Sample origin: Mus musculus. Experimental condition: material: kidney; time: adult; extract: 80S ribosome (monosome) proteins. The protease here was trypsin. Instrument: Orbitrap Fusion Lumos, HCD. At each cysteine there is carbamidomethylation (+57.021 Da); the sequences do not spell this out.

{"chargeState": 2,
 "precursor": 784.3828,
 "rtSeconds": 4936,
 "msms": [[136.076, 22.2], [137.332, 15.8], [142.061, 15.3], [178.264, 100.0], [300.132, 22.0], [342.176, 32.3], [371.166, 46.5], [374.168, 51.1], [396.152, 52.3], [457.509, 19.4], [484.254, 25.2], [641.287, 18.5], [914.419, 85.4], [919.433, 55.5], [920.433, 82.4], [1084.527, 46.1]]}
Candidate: (+43.01)-QGAALGIPYFTACR
ID confidence: tentative
Precursor neutral mass: 1566.751 Da
Fragment matches: Y immonium at 136.08, b3 at 300.13, b4 at 371.17, b5 at 484.25, y7 at 914.42, y9 at 1084.53